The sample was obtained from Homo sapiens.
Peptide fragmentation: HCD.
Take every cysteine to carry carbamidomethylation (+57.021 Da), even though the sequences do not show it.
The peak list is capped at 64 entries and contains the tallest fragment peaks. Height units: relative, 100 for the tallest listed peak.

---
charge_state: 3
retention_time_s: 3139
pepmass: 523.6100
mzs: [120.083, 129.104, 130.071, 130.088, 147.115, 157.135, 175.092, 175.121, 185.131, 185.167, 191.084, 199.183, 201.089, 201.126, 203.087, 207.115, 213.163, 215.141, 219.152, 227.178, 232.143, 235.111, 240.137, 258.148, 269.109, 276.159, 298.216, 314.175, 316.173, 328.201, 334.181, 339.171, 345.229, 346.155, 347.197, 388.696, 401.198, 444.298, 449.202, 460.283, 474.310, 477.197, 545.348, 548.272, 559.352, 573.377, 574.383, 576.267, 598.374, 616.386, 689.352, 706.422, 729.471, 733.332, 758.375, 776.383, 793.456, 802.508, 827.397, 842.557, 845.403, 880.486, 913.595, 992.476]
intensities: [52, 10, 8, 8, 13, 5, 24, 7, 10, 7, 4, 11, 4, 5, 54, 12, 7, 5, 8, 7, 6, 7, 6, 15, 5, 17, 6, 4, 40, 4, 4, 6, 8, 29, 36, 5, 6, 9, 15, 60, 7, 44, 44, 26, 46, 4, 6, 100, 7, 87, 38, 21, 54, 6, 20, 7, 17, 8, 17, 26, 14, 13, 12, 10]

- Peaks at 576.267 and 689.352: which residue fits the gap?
  With a residue mass of 113.084, leucine or isoleucine (L/I) matches the gap of 113.085.

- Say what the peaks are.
  576.267,b5
460.283,y4
120.083,Imm-F
559.352,y5
477.197,b4
689.352,b6
347.197,y3
346.155,b3
548.272,a5
706.422,y6
758.375,b7-H2O
793.456,y7
276.159,y2
449.202,a4
258.148,y2-H2O
845.403,b8-H2O
147.115,y1
880.486,y8
207.115,int. SF-CO
992.476,b9-H2O
129.104,y1-H2O
185.131,int. LA
130.088,y1-NH3
130.071,y2-NH3 2+
213.163,int. VL
185.167,int. VL-CO
776.383,b7
235.111,int. SF
157.135,int. LA-CO
201.126,int. LS
388.696,b7 2+
269.109,int. HM
201.089,int. AE
191.084,b2-H2O
334.181,int. SFV
314.175,int. LAE

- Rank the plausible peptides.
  {"(pyro)-QPHMVLSSFVLAEK": "strong, 90%"}

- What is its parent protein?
  Fatty acid synthase (FASN, P49327), residues 2101 to 2114.

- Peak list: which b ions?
  b3, b4, b5, b6 and b7.

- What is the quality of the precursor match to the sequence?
  Theoretical m/z = 523.6096, thus error = +0.8 ppm.